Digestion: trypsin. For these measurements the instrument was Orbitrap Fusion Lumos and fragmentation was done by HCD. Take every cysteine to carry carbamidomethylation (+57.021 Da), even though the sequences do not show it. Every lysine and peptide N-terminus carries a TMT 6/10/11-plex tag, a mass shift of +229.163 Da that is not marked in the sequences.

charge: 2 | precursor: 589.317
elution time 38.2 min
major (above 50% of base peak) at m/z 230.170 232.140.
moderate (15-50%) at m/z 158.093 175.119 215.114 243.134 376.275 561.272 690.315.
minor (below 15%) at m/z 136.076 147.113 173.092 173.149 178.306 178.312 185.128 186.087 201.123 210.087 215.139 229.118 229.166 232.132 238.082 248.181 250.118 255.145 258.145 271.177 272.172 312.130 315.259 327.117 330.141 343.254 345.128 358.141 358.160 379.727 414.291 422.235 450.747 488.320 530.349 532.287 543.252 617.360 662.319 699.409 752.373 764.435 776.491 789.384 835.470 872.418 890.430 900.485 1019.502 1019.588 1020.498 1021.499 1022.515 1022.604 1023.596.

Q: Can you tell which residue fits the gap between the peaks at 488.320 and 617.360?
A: A gap of 129.040 fits glutamate (E), residue mass 129.043.

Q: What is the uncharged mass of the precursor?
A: 1176.619 Da, which is the difference m/z − 1.00728 multiplied by 2.

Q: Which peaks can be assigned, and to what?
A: [(158.093, "y1-NH3"), (175.119, "y1"), (230.170, "tag ion"), (271.177, "y2-NH3"), (488.320, "y4"), (561.272, "b3"), (617.360, "y5"), (662.319, "a4"), (690.315, "b4"), (789.384, "b5"), (872.418, "b6-H2O"), (890.430, "b6")]

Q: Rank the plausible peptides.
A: SEDEVTLR
Posterior probability: 0.98